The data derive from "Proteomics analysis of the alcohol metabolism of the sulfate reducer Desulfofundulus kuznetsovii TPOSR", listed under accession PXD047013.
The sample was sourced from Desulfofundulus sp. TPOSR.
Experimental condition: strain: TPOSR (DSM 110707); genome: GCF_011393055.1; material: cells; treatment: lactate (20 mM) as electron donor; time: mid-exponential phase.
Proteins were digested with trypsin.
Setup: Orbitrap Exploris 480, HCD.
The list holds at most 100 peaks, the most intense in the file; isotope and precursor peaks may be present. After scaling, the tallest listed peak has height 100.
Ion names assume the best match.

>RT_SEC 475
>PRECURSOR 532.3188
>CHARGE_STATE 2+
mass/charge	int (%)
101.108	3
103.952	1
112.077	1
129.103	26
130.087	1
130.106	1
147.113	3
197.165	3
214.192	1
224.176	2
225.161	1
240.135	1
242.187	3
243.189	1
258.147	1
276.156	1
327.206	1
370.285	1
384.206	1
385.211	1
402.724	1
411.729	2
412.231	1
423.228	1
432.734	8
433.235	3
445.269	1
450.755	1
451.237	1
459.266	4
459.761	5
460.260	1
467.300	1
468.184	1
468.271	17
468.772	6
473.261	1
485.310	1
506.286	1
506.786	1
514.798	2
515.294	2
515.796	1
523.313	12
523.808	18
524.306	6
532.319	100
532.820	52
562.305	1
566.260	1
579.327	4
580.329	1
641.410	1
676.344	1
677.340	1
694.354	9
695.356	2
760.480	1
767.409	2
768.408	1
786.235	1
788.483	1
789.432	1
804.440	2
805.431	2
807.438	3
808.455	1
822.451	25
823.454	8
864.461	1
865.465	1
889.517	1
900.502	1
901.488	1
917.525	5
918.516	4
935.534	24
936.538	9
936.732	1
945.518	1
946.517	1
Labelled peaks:
mz,ion
147.113,y1 +K
276.156,y2 +E
423.228,y3 +F
579.327,y4 +R
694.354,y5 +D
822.451,y6 +K
411.729,y6^2
935.534,y7 +L
468.271,y7^2
242.187,b2 +KL
370.285,b3 +K
485.310,b4 +D
641.410,b5 +R
788.483,b6 +F
917.525,b7 +E
459.266,b7^2
129.103,y1-18
130.087,y1-17
258.147,y2-18
562.305,y4-17
676.344,y5-18
804.440,y6-18
805.431,y6-17
402.724,y6-18^2
918.516,y7-17
459.761,y7-17^2
224.176,b2-18
225.161,b2-17
467.300,b4-18
900.502,b7-17
450.755,b7-17^2
101.108,a1
214.192,a2
523.313,p-18^2
523.808,p-17^2
532.319,p^2
130.106,y1-18+i
243.189,b2+i
412.231,y6^2+i
460.260,y7-17^2+i
468.772,y7^2+i
524.306,p-17^2+i
532.820,p^2+i
580.329,y4+i
695.356,y5+i
823.454,y6+i
936.538,y7+i
Possible identities: {"KLKDRFEK": "99%"}
Chemical formula: C48H82N14O13 | Share of listed intensity explained: 90% | Bonds covered: 7 of 7 | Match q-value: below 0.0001 | Observed mass: 1062.623 Da | Order not shown by the fragments: none